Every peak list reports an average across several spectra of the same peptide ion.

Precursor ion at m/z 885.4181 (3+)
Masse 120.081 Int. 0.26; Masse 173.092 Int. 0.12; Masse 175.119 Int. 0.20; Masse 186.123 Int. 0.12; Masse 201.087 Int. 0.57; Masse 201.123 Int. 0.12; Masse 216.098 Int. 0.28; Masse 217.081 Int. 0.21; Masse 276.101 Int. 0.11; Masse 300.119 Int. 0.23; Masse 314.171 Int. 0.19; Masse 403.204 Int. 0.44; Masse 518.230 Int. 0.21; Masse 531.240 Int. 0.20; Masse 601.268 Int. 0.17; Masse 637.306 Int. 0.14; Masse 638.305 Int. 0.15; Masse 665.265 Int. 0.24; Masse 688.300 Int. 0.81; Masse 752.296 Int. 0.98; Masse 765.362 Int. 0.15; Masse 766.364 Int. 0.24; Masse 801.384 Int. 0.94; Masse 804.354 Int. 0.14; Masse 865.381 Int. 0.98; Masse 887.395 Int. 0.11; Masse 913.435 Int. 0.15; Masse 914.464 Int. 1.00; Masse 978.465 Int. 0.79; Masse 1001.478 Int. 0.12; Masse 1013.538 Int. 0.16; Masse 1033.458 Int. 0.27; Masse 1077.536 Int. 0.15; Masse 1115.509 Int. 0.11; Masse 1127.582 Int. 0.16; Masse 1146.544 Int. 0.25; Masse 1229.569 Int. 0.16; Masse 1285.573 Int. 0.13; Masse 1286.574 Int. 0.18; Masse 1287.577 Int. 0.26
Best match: AELSQM[Oxidation]QTQISETNVILSM[Oxidation]DNNR, 99%
Molecular formula: C106H180N32O43S2
Monoisotopic mass: 2653.2323 Da
Bonds covered: 13 of 22
Species: Homo sapiens
Stretches of unproven order: A1-E2, S4-Q7, T8-Q9, S11-N14
Fragment matches:
Masse 120.081 Int. 0.26 n/a; Masse 173.092 Int. 0.12 a2; Masse 175.119 Int. 0.20 y1; Masse 186.123 Int. 0.12 n/a; Masse 201.087 Int. 0.57 b2; Masse 201.123 Int. 0.12 internal LS; Masse 216.098 Int. 0.28 internal SQ; Masse 217.081 Int. 0.21 internal SE; Masse 276.101 Int. 0.11 internal QM[Oxidation]; Masse 300.119 Int. 0.23 n/a; Masse 314.171 Int. 0.19 b3; Masse 403.204 Int. 0.44 y3; Masse 518.230 Int. 0.21 y4; Masse 531.240 Int. 0.20 n/a; Masse 601.268 Int. 0.17 y5-CH4SO; Masse 637.306 Int. 0.14 n/a; Masse 638.305 Int. 0.15 y11-NH3++; Masse 665.265 Int. 0.24 y5; Masse 688.300 Int. 0.81 y6-CH4SO; Masse 752.296 Int. 0.98 y6; Masse 765.362 Int. 0.15 n/a; Masse 766.364 Int. 0.24 n/a; Masse 801.384 Int. 0.94 y7-CH4SO; Masse 804.354 Int. 0.14 b7; Masse 865.381 Int. 0.98 y7; Masse 887.395 Int. 0.11 b8-H2O; Masse 913.435 Int. 0.15 n/a; Masse 914.464 Int. 1.00 y8-CH4SO; Masse 978.465 Int. 0.79 y8; Masse 1001.478 Int. 0.12 n/a; Masse 1013.538 Int. 0.16 y9-CH4SO; Masse 1033.458 Int. 0.27 b9; Masse 1077.536 Int. 0.15 y9; Masse 1115.509 Int. 0.11 n/a; Masse 1127.582 Int. 0.16 y10-CH4SO; Masse 1146.544 Int. 0.25 b10; Masse 1229.569 Int. 0.16 n/a; Masse 1285.573 Int. 0.13 n/a; Masse 1286.574 Int. 0.18 n/a; Masse 1287.577 Int. 0.26 n/a

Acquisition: Sample origin: Homo sapiens. Fragmentation = HCD.